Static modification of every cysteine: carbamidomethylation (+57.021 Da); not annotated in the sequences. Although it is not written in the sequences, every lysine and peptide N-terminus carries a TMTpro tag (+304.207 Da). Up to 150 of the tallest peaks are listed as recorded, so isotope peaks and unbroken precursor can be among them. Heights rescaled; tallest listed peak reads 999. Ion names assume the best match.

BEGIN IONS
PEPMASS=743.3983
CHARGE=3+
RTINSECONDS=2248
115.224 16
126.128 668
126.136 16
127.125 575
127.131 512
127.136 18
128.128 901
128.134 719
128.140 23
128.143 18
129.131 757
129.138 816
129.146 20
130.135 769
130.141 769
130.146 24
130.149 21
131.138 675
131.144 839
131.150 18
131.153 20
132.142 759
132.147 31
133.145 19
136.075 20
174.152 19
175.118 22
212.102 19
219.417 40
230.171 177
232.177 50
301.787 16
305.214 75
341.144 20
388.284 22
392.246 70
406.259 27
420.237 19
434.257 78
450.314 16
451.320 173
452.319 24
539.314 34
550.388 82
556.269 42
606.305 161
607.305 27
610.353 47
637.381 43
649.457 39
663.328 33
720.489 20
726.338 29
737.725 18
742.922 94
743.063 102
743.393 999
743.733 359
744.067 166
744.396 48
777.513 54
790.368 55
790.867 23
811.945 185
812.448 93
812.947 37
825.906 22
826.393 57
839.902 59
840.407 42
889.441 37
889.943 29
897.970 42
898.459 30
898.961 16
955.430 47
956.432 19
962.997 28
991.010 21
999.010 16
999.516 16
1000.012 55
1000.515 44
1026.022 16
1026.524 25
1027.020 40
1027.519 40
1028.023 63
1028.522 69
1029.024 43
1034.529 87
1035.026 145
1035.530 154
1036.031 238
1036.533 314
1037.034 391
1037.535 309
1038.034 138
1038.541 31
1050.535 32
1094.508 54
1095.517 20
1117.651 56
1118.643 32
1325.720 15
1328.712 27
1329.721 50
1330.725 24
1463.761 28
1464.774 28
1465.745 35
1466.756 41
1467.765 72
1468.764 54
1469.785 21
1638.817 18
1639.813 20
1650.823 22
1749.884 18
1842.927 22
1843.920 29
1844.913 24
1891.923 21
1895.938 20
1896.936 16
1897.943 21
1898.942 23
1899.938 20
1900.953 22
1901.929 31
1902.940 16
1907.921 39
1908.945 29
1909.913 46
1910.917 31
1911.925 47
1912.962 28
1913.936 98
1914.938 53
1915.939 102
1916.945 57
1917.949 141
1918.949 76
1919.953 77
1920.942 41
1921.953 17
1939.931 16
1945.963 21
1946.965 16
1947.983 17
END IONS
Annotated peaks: {"451.320": "y1", "550.388": "y2", "649.457": "y3", "720.489": "y4", "777.513": "y5", "1117.651": "y8", "637.381": "y9++", "811.945": "y12++", "897.970": "y14++", "434.257": "b1", "606.305": "b3", "663.328": "b4", "826.393": "b5", "955.430": "b6", "556.269": "b7++", "726.338": "b10++", "790.368": "b12++", "839.902": "b13++", "889.441": "b14++", "1094.508": "b7-NH3", "406.259": "a1", "737.725": "p-NH3+++", "743.393": "p+++", "341.144": "internal-PNE", "136.075": "imm(Y)", "305.214": "intact tag", "126.128": "tag reporter", "126.136": "tag reporter", "127.125": "tag reporter", "127.131": "tag reporter", "127.136": "tag reporter", "128.128": "tag reporter", "128.134": "tag reporter", "128.140": "tag reporter", "128.143": "tag reporter", "129.131": "tag reporter", "129.138": "tag reporter", "130.135": "tag reporter", "130.141": "tag reporter", "130.146": "tag reporter", "131.138": "tag reporter", "131.144": "tag reporter", "131.150": "tag reporter", "132.142": "tag reporter", "132.147": "tag reporter", "133.145": "tag reporter", "452.319": "y1 13C", "607.305": "b3 13C", "743.733": "p+++ 13C", "744.067": "p+++ 13C2", "744.396": "p+++ 13C3", "790.867": "b12++ 13C", "812.448": "y12++ 13C", "812.947": "y12++ 13C2", "840.407": "b13++ 13C", "889.943": "b14++ 13C", "956.432": "b6 13C", "1095.517": "b7-NH3 13C"}
Match: EGDGYERPNEGAVVK - almost certain, 99%
Formula: C84[13C]14H156N22[15N]4O32 | Precursor error: +0.0 ppm | Intensity explained: 71% | Bond coverage: 11 of 14 | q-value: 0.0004 | Observed mass: 2227.173 Da | Order taken from the database: G2-D3, P8-E10

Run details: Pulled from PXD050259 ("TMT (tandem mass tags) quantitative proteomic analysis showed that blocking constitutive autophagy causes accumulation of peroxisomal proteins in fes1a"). Taxonomy: Arabidopsis thaliana. The study asks how autophagy contributes to acquired thermotolerance in Arabidopsis lacking the HSP70 co-chaperone FES1a. atg7 and atg7 fes1a seedlings were heat-acclimated, exposed to lethal heat stress and allowed to recover for 24 h, with unstressed seedlings as controls, in three biological replicates. Proteomes were compared by TMT quantitative proteomics. The sample: material: seedlings; medium: MS solid medium. Digest: trypsin. How were the spectra acquired? On Q Exactive HF, using HCD.